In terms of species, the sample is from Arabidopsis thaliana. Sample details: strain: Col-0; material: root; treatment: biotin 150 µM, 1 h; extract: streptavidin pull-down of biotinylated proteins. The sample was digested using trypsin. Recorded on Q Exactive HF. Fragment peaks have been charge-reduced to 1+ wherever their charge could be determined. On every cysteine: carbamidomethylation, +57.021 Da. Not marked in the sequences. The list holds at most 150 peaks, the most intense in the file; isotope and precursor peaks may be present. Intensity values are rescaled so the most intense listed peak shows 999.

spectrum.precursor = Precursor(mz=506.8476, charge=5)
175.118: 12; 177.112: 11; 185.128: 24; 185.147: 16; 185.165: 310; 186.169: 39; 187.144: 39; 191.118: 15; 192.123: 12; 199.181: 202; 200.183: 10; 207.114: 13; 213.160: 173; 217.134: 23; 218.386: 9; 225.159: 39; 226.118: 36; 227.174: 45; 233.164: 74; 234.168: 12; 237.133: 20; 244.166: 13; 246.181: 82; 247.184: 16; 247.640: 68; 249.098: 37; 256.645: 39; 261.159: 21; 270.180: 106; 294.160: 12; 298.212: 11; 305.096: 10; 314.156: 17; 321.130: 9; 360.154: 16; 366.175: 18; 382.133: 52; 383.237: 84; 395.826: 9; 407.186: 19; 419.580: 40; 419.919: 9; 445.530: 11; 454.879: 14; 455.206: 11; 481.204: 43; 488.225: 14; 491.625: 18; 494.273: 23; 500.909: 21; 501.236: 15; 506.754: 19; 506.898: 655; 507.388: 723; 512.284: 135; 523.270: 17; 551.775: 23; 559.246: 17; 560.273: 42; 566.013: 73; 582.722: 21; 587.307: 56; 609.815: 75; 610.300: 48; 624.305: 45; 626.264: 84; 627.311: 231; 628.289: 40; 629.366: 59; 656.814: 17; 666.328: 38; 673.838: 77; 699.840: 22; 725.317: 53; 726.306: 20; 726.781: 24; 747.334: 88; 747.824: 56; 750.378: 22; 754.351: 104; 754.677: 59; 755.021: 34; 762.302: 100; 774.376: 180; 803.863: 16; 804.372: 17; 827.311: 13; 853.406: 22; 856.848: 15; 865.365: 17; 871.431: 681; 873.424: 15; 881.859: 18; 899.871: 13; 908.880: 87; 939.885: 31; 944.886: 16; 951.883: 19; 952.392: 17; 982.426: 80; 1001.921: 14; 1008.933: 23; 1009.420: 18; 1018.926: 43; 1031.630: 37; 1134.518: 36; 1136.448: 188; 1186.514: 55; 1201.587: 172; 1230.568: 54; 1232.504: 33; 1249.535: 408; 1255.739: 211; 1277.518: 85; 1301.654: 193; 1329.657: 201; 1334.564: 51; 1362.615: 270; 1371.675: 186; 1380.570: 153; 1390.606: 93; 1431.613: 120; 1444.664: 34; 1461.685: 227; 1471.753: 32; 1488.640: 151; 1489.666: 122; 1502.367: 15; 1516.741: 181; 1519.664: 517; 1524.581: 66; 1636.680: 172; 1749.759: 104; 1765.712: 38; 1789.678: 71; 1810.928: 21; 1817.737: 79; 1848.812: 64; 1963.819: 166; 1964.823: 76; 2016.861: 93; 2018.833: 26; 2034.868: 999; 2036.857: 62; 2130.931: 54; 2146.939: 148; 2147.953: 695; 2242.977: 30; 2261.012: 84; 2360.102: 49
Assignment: not identified
Measured neutral mass: 2529.202 Da